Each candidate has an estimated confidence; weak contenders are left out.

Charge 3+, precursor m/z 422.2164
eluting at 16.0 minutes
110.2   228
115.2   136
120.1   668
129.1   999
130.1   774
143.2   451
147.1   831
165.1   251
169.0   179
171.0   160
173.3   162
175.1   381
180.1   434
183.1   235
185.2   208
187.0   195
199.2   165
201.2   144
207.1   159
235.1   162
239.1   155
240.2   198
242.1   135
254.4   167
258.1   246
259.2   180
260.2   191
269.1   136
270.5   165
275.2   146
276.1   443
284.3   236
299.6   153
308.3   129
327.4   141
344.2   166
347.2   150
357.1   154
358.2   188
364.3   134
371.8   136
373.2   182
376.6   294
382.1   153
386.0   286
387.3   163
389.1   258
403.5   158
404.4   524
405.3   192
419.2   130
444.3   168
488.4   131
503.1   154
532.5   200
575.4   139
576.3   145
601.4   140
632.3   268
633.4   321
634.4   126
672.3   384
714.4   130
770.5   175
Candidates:
1) LM(+15.99)SFHTGQSIK 0.98
Chemical formula: C55H89N15O17S
Calculated monoisotopic mass: 1263.6282 Da
Explained intensity: 31%
Bonds covered: 7 of 10
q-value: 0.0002
Protein: ATP-dependent Clp protease proteolytic subunit (clpP, P57547)
Position in protein: 167-177
Observed mass: 1263.627 Da
Order not shown by the fragments: M2-F4, G7-Q8
What each peak is: 110.2 is imm(H) | 120.1 is imm(F) | 129.1 is y1-H2O | 147.1 is y1 | 260.2 is y2 | 347.2 is y3 | 386.0 is y7++ | 503.1 is y9++ or b9++ | 532.5 is y5 | 576.3 is y10++ | 632.3 is b5 | 633.4 is y6 | 634.4 is y6 isotope | 770.5 is y7

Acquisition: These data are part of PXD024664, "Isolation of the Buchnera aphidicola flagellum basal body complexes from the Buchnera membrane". Sample from Buchnera aphidicola str. APS (Acyrthosiphon pisum). Sample conditions: strain: APS (symbiont of Acyrthosiphon pisum); material: Buchnera cells isolated from pea aphids; host: Acyrthosiphon pisum line LSR1, 4th instar. Digestion was done with trypsin. Instrument of acquisition: Orbitrap Fusion. Fragments were measured at unit resolution, so match them within 0.5 m/z.